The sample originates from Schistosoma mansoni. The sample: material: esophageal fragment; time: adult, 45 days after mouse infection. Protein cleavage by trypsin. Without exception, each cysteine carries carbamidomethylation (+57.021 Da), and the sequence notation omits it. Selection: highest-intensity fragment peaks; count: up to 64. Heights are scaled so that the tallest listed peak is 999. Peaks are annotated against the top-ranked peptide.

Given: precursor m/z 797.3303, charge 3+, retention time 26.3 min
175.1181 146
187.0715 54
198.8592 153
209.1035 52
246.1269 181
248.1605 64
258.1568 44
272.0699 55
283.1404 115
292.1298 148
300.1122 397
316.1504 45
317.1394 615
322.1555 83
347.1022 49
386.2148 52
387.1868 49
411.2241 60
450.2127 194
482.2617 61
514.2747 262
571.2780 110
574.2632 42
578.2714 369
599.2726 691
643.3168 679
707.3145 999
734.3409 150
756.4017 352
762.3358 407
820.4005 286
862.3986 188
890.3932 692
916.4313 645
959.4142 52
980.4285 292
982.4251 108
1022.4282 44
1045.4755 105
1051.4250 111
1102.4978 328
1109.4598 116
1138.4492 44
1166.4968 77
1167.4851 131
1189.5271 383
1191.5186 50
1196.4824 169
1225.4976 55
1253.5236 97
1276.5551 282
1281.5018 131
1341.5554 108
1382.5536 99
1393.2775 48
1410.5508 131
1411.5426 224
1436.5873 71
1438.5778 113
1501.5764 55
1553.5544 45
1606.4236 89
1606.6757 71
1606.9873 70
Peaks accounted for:
- y1, 175.12
- y2, 322.16
- y3, 450.21
- y4, 578.27
- y5, 707.31
- y6, 820.40
- y7, 980.43
- y9, 1166.50
- y10, 1253.52
- b2, 317.14
- b5, 599.27
- b6, 762.34
- b7, 890.39
- b11, 1281.50
- b12, 1410.55
- y2-CH4SO, 258.16
- y3-CH4SO, 386.21
- y4-CH4SO, 514.27
- y5-CH4SO, 643.32
- y6-CH4SO, 756.40
- y7-CH4SO, 916.43
- y8-CH4SO, 1045.48
- y9-CH4SO, 1102.50
- y10-CH4SO, 1189.53
- y11-CH4SO, 1276.56
- y12-CH4SO, 1436.59
- b2-NH3, 300.11
- b13-NH3, 1553.55
- a5, 571.28
- a6, 734.34
- a7, 862.40
- a12, 1382.55
- internal-GE, 187.07
- internal-PGQ, 283.14
- internal-QY, 292.13
- internal-GEC, 347.10
- internal-PGQYQ, 574.26
- b12 13C, 1411.54
Top hit: CRPGQYQCSSGECIEQQM[Oxidation]R (confidence 99%)
Calculated mass: 2388.9668 Da; Precursor mass error: +1.0 ppm; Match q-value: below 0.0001; Measured neutral mass: 2388.969 Da; Residues whose order the peaks leave open: C1-R2, P3-Q5, C8-S9